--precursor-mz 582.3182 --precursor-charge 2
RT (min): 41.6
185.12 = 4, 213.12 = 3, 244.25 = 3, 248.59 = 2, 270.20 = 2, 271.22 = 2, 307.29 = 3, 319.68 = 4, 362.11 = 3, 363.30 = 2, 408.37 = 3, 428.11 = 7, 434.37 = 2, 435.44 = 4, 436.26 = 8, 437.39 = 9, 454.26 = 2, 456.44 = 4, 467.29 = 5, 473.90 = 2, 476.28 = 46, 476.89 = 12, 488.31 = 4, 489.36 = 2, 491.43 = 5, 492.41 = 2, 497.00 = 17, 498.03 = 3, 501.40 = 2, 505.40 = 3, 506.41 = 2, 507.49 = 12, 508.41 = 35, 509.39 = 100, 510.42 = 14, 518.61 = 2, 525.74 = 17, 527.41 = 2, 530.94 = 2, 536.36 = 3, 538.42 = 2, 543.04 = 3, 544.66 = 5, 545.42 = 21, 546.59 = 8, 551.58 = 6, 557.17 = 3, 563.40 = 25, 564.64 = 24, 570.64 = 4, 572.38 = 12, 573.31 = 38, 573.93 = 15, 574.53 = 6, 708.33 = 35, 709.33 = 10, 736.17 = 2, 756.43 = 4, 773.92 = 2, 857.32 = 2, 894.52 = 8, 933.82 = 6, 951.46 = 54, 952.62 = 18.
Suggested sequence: IVGWYHTGPK[Label:13C(6)]
Posterior probability: 99%
Modifications: a heavy SILAC label on K10
Monoisotopic mass: 1162.6231 Da
Precursor mass error: -1.0 ppm
Matched intensity: 42%
Cleavages seen: 7 of 9
From protein: 26S proteasome non-ATPase regulatory subunit 7 (Psmd7, P26516)
Protein positions: 91-100
Precursor neutral mass: 1162.622 Da
Order taken from the database: G8-K10
Annotation:
951.46	y8
476.28	y8^2
573.31	precursor-H2O^2
708.33	y6
545.42	y5
952.62	y8 iso1
525.74	y9^2
709.33	y6 iso1
546.59	y5 iso1
894.52	y7
456.44	b4
756.43	b6
185.12	a2
307.29	y3
213.12	b2
408.37	y4
857.32	b7
270.20	b3
527.41	y5-H2O

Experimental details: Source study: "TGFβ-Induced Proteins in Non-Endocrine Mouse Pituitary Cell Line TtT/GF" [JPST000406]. The sample is from Mus musculus. Conditions of this sample: strain: TtT/GF; material: cultured cells; silac mix: vehicle (light) and SB431542 TGFβ receptor I inhibitor (heavy); fraction: fraction 22. The sample was digested using trypsin. The data come from LTQ Orbitrap. MS2 resolution: low (0.5 m/z tolerance).